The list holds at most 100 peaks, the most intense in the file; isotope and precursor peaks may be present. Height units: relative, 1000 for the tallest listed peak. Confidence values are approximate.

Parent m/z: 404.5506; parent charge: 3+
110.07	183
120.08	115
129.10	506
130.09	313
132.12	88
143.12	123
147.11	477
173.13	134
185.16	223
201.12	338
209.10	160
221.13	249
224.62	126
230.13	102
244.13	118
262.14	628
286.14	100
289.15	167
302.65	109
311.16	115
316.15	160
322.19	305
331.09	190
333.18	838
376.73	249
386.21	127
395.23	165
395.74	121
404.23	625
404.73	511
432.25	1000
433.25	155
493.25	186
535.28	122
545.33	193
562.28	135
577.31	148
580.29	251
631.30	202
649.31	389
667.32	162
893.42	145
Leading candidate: IAHGNSSIVADK
P(correct): 0.99
Calculated monoisotopic mass: 1210.6306 Da; Precursor mass error: -0.5 ppm; Explained intensity: 63%
Peak assignments:
y(1): 147.11
y(2): 262.14
y(3): 333.18
y(4): 432.25
y(5): 545.33
b(3): 322.19
b(5): 493.25
b(6): 580.29
b(7): 667.32
y(1)-H2O: 129.10
y(1)-NH3: 130.09
y(2)-H2O: 244.13
y(3)-NH3: 316.15
b(6)-H2O: 562.28
b(7)-H2O: 649.31
int SI-CO: 173.13
int SI: 201.12
int AH: 209.10
int VAD: 286.14
immonium H: 110.07
y(4) iso1: 433.25

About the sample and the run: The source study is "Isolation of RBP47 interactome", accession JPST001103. Organism of origin: Arabidopsis thaliana. Sample details: material: leaf; extract: anti-GFP immunoprecipitate, on-bead tryptic digest. Protease for the digest: trypsin. Note that the instrument was LTQ Orbitrap.